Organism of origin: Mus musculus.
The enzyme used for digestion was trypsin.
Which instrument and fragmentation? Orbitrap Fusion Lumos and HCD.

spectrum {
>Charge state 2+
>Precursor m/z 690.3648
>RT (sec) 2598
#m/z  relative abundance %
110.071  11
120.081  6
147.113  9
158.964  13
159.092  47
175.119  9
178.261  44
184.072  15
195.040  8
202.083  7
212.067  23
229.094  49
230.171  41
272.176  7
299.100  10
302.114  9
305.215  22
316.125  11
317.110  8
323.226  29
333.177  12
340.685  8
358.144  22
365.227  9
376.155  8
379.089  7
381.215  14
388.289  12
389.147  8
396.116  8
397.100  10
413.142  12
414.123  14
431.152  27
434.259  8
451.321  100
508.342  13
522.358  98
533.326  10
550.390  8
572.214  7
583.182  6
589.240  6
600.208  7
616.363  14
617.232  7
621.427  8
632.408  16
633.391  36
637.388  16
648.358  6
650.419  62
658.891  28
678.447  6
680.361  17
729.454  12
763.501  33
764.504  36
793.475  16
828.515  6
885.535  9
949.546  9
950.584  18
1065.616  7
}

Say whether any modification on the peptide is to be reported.
Yes. To be listed: a TMTpro tag on K9.

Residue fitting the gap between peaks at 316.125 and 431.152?
The two peaks differ by 115.027; this matches aspartate (D), residue mass 115.027.

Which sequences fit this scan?
NNSDWLQAK[TMTpro]
Assignment confidence: 0.99

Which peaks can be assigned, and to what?
y1+: 451.321
y2+: 522.358
y3+: 650.419
b2+: 229.094
immonium W: 159.092
y3-NH3+: 633.391
y4+: 763.501
b4+: 431.152
b2-NH3+: 212.067
cleaved tag: 305.215
y3-H2O+: 632.408
internal NS-H2O: 184.072
b4-NH3+: 414.123
b4-H2O+: 413.142
b3+: 316.125
b3-NH3+: 299.100
internal DW: 302.114
internal SDW: 389.147
internal NSD: 317.110
b5-NH3+: 600.208
b5+: 617.232
internal NS: 202.083
a5+: 589.240

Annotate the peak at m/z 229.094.
The peak at m/z 229.094 is b2+: the first 2 residues (NN), charge 1+.